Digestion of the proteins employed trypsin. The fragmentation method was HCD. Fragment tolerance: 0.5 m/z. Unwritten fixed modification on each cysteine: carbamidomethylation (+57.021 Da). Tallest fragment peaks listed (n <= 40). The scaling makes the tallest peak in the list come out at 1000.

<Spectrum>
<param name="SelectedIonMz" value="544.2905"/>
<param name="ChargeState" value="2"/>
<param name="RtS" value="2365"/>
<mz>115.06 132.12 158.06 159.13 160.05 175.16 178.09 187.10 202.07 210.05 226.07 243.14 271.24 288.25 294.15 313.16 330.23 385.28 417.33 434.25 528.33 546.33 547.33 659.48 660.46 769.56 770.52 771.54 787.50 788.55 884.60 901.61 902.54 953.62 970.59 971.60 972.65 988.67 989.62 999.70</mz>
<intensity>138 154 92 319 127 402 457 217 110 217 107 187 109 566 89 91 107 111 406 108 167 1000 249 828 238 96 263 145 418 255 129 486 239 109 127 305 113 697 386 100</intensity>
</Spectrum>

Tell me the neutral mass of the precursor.
1086.566 Da, i.e. (m/z − 1.00728) × 2.

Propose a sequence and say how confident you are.
1. VSNQLEELR	0.99

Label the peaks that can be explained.
m/z 175.16: y1 +R
m/z 288.25: y2 +L
m/z 417.33: y3 +E
m/z 546.33: y4 +E
m/z 659.48: y5 +L
m/z 330.23: y5^2
m/z 787.50: y6 +Q
m/z 901.61: y7 +N
m/z 988.67: y8 +S
m/z 187.10: b2 +VS
m/z 158.06: y1-NH3
m/z 271.24: y2-NH3
m/z 528.33: y4-H2O
m/z 769.56: y6-H2O
m/z 770.52: y6-NH3
m/z 385.28: y6-H2O^2
m/z 884.60: y7-NH3
m/z 970.59: y8-H2O
m/z 159.13: a2
m/z 547.33: y4 13C
m/z 660.46: y5 13C
m/z 771.54: y6-NH3 13C
m/z 788.55: y6 13C
m/z 902.54: y7 13C
m/z 989.62: y8 13C

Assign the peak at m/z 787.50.
The peak at m/z 787.50 is assigned to y6, which represents the last 6 residues (QLEELR), charge 1+.

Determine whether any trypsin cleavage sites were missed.
The peptide contains none.